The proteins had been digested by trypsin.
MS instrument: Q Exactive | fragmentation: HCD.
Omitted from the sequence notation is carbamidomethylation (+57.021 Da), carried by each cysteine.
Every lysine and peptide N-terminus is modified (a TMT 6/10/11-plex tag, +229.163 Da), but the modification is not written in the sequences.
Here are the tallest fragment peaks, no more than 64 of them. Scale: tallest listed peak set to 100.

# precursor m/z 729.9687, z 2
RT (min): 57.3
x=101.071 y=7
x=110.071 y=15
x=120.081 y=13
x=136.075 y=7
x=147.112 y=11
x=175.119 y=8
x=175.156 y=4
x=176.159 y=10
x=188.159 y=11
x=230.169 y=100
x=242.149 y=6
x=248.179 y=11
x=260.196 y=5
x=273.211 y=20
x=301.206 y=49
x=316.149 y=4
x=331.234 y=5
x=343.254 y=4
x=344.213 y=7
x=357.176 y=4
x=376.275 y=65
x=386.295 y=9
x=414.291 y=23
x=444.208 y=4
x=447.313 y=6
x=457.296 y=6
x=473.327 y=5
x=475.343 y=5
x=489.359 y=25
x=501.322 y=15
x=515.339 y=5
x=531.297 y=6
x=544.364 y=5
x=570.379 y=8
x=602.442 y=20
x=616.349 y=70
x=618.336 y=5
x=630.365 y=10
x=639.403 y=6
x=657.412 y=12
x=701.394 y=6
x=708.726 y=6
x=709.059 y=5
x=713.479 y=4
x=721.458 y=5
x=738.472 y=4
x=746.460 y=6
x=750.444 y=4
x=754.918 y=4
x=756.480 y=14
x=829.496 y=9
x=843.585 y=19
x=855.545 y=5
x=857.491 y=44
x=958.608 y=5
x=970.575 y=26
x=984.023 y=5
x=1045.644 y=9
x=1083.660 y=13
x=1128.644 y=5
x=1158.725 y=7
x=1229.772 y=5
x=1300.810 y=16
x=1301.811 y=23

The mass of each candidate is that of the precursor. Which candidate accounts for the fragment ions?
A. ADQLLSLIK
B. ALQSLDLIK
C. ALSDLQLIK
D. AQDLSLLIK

C fits best. Matched b and y fragment ions: 8 for A, 10 for B, 14 for C and 8 for D.

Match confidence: very strong, 99%
What each peak is: 101.071 [immonium Q]; 230.169 [cleaved tag]; 242.149 [internal LQ]; 273.211 [a1]; 301.206 [b1]; 316.149 [internal LSD]; 357.176 [internal DLQ]; 376.275 [y1]; 386.295 [a2]; 414.291 [b2]; 444.208 [internal SDLQ]; 473.327 [a3]; 489.359 [y2]; 501.322 [b3]; 602.442 [y3]; 616.349 [b4]; 713.479 [y4-17]; 721.458 [prec-17^2+]; 829.496 [a6]; 843.585 [y5]; 857.491 [b6]; 958.608 [y6]; 970.575 [b7]; 1045.644 [y7]; 1083.660 [b8]; 1158.725 [y8]